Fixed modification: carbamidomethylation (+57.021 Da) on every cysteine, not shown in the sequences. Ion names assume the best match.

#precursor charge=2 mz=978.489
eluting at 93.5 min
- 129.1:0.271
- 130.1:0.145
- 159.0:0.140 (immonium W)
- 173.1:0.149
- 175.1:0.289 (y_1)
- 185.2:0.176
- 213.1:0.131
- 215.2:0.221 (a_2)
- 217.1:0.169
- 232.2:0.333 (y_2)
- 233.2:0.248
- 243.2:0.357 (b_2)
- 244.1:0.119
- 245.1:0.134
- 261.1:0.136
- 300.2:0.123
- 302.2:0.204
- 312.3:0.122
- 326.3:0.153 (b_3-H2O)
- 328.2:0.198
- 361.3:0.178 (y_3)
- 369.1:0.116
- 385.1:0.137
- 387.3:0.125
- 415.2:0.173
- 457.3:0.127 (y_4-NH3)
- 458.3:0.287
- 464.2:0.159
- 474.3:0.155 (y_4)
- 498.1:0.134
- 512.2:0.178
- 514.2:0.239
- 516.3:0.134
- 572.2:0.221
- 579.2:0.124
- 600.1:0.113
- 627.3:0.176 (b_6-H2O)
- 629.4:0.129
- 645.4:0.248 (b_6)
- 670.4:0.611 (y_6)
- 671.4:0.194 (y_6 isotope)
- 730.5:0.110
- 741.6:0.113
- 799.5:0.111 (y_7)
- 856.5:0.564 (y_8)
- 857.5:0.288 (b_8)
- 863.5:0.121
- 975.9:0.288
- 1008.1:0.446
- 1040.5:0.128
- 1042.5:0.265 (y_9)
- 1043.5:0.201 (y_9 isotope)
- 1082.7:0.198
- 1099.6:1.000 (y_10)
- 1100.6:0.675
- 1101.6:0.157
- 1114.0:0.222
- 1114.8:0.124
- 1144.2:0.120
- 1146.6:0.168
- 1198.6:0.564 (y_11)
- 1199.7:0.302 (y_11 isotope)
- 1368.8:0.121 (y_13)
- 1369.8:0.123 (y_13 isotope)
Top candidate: IETDEGLVGWGEPVLEGR
How sure: confident
Monoisotopic mass: 1954.9636 Da
Matched intensity: 47%
Backbone bonds with an ion: 13 of 17
Order not fixed by the main ion series: I1-E2, T3-E5, P13-V14

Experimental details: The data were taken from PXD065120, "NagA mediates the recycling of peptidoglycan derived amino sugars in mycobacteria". The sample was prepared from Mycolicibacterium smegmatis. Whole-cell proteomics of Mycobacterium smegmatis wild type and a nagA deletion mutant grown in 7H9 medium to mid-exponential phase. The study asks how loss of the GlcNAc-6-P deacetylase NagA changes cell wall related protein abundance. Sample details: material: whole cells; medium: Middlebrook 7H9; time: mid-exponential phase (OD600 0.8); genotype: nagA deletion mutant. Digestion protease: trypsin. The instrument used was Orbitrap Fusion. Fragment m/z values are accurate only to about 0.5.